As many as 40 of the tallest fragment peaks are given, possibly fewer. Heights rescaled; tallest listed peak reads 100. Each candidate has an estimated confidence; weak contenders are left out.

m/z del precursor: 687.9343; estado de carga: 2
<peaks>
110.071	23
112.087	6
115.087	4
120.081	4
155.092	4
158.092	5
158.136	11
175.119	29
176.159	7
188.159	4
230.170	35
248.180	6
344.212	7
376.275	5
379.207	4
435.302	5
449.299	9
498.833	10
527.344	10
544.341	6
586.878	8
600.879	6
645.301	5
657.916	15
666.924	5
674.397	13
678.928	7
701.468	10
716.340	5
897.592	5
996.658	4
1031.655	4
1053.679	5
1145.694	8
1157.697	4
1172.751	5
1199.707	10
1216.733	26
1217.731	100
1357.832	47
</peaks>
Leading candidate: (tmt)-NK(tmt)PVVGFR, probability 0.99
Theoretical neutral mass: 1373.8549 Da | Error: -0.6 ppm | Matched intensity: 36% | Bond coverage: 6 of 7 | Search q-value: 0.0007 | Neutral mass: 1373.854 Da | Order not shown by the fragments: P3-V4
Assigned peaks: 112.09 imm(R-NH3) | 120.08 imm(F) | 158.09 y1-NH3 | 175.12 y1 | 230.17 tag ion | 344.21 b1 | 379.21 y3 | 449.30 b4 2+ | 498.83 b5 2+ | 527.34 b6 2+ | 600.88 b7 2+ | 674.40 y6 | 678.93 parent-H2O 2+ | 701.47 b2 | 897.59 b4 | 996.66 b5 | 1031.66 y7 | 1053.68 b6

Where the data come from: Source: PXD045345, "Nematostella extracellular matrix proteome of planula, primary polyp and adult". Taxonomy: Nematostella vectensis. Conditions of this sample: material: decellularized mesoglea (extracellular matrix). The digestion used trypsin. The measurements were made on Q Exactive.